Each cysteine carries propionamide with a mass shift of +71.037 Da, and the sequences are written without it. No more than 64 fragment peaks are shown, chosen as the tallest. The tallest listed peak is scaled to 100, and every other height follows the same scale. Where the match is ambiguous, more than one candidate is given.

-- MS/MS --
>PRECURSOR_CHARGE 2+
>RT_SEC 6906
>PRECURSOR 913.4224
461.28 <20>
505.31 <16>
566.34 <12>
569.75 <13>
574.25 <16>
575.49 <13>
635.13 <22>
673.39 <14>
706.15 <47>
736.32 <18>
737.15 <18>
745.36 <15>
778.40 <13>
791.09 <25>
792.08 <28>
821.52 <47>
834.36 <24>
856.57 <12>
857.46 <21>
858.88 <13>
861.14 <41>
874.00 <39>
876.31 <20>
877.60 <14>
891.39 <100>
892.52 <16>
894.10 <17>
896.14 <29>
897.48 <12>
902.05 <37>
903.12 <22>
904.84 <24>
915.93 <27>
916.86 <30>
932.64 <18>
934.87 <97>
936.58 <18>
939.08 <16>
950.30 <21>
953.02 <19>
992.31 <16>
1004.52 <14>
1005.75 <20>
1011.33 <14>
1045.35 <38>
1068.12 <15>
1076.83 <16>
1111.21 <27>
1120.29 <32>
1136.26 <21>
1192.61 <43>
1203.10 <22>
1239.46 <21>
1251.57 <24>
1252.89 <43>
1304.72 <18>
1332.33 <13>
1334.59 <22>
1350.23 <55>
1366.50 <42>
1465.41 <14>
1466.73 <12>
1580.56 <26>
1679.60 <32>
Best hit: IMDVEM[Oxidation]SLGQMVDDVK, fairly high, 95%
Formula: C75H128N18O28S3; Precursor mass error: -0.3 ppm; Explained intensity: 22%; Bond coverage: 9 of 15; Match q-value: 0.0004; Source protein: 3-methyl-2-oxobutanoate dehydrogenase subunit VorB (CPZ25_019420, A0A4P9CEP2); Residues: 298-313
Peak identities: 706.15 [y6], 834.36 [y7], 891.39 [y8], 1004.52 [y9], 1466.73 [y13], 992.31 [b9], 1120.29 [b10], 1251.57 [b11], 1465.41 [b13], 1580.56 [b14], 1679.60 [b15], 892.52 [y8+i]

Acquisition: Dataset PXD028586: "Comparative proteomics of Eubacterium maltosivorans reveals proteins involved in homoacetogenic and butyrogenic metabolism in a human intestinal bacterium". Sample species: Eubacterium maltosivorans. Eubacterium maltosivorans, a human intestinal acetogen, was grown on lactate plus acetate, on H2/CO2, or on glucose to find proteins involved in lactate use and in the Wood-Ljungdahl pathway. Cell proteomes from each growth condition (three biological replicates each) were compared. Recorded for this sample: material: cells; time: late exponential phase. Digestion was done with trypsin. MS/MS on LTQ Orbitrap, fragmentation by CID. Fragment tolerance: 0.5 m/z.